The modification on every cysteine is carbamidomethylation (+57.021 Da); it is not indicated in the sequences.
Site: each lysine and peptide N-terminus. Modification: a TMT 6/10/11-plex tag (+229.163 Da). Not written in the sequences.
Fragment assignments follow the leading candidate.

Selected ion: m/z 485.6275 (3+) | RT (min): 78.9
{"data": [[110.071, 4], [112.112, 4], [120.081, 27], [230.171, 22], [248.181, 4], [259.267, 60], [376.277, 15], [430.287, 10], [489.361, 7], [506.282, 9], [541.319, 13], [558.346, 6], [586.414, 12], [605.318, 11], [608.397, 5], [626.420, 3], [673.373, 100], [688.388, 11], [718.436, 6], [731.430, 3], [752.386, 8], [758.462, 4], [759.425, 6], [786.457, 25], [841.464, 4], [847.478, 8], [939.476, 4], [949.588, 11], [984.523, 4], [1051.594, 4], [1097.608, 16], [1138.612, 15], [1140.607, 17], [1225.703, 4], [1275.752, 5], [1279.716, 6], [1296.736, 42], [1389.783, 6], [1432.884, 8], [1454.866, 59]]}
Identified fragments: y1 376.277, y2 489.361, y3 586.414, y6 949.588, b2 506.282, b4 718.436, precursor 1454.866, imm(F) 120.081, tag ion 230.171
Peptide call: FEVLEPLK with a sodium ion in place of a proton (+21.982 Da); the site is not settled (about even)
Observed mass: 1453.861 Da

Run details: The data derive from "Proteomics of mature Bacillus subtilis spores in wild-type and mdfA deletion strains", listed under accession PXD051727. Species: Bacillus subtilis PY79. Sample details: strain: PY79; material: mature spores; extract: high pH reversed-phase peptide fraction; fraction: 5. Protein digestion was performed with trypsin. Instrument for these spectra: Orbitrap Fusion.